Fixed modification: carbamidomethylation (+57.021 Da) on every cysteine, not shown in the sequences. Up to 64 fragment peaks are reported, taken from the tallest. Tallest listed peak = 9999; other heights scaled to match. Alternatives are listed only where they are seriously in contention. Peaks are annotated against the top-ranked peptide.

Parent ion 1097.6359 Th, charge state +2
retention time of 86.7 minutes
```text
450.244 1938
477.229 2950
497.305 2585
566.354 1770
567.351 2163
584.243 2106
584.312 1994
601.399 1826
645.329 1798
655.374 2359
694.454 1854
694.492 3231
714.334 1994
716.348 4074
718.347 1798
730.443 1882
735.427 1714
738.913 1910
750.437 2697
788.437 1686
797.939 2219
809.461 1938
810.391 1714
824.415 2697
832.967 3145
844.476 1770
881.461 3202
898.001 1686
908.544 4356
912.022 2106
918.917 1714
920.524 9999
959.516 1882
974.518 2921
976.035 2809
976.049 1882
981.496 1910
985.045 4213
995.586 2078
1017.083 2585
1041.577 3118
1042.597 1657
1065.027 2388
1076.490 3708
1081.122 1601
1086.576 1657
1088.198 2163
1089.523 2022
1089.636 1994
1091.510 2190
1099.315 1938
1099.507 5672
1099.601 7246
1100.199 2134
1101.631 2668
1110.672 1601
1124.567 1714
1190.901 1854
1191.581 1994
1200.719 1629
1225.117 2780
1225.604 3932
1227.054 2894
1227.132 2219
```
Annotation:
y5: 601.40
y6: 730.44
y7: 844.48
b5: 566.35
b6: 694.45
b7: 809.46
b8: 908.54
b9: 995.59
y17-NH3++: 976.04
b14-H2O++: 788.44
b17-NH3++: 959.52
Assignment: LIEPLKDVSLIENEDLILK
Assignment confidence: probable, 90%
Mods: none | Molecular formula: C100H172N22O32 | Theoretical neutral mass: 2193.2508 Da | Protein match: Obscurin (XAT740_LOCUS16160, A0A814L1D2) | Residues: 412-430 | Order taken from the database: L1-L5, L10-E12, D15-K19

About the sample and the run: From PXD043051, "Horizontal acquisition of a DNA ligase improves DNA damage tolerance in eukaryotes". The material is from Adineta vaga. Conditions of this sample: material: whole animal soluble protein extract. Protease for the digest: trypsin. Instrument of acquisition: timsTOF Pro.